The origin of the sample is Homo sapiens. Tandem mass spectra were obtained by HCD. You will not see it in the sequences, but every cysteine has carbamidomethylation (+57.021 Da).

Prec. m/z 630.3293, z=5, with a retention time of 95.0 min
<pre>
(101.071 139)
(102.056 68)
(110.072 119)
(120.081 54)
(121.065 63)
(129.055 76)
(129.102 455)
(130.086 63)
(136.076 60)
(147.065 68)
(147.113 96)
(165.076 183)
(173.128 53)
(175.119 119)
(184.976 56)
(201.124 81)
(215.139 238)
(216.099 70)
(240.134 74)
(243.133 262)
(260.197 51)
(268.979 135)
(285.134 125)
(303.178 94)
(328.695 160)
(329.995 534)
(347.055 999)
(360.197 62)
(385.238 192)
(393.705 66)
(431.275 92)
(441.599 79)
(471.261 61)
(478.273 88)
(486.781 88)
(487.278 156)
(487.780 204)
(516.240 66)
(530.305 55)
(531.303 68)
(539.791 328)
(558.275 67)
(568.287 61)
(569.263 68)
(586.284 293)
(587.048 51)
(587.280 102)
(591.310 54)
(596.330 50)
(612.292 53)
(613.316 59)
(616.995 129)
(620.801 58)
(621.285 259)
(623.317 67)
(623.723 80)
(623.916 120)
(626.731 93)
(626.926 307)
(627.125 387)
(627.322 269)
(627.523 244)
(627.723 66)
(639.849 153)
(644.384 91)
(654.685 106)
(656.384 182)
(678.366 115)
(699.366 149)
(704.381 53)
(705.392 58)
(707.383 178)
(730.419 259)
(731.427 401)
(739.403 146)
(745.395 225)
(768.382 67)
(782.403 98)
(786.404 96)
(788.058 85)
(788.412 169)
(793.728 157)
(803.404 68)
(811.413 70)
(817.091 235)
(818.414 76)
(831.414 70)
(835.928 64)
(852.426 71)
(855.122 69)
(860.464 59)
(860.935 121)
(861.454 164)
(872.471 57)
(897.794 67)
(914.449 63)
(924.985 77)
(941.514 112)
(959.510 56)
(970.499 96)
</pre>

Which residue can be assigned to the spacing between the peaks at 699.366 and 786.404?
A residue mass of 87.032, that of serine (S), matches the observed gap of 87.038.

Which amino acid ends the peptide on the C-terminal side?
Arginine, symbol R.

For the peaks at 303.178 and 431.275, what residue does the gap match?
Gap: 128.097 | Match: lysine (K) | Residue mass: 128.095

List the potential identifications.
#1 KEAQELSQNSAIKQDAQSLHGDIPQKQR (prob. 0.99)

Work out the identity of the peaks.
immonium Q 101.071
immonium E 102.056
immonium H 110.072
b2-NH3²⁺ 121.065
y1 175.119
b2-H2O 240.134
b5-NH3²⁺ 285.134
y2 303.178
y5²⁺ 328.695
y9³⁺ 360.197
y6²⁺ 385.238
b7²⁺ 393.705
y3 431.275
y8²⁺ 471.261
y9²⁺ 539.791
b10²⁺ 558.275
b5-NH3 569.263
b5 586.284
y10²⁺ 596.330
y16³⁺ 616.995
precursor-H2O⁵⁺ 626.731
precursor-NH3⁵⁺ 626.926
precursor-NH3⁵⁺ M+1 627.125
precursor-NH3⁵⁺ M+2 627.322
precursor-NH3⁵⁺ M+3 627.523
y11²⁺ 639.849
y17³⁺ 654.685
y5 656.384
y18³⁺ 678.366
b6 699.366
y19³⁺ 707.383
y13²⁺ 739.403
y20³⁺ 745.395
b7-H2O 768.382
b7 786.404
b22³⁺ 793.728
y22³⁺ 817.091
b23³⁺ 831.414
b15²⁺ 835.928
y15-NH3²⁺ 852.426
y15²⁺ 860.935
y24³⁺ 897.794
b8 914.449
y16²⁺ 924.985
y8 941.514

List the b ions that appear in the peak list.
b5, b6, b7, b8, b10, b15, b22 and b23.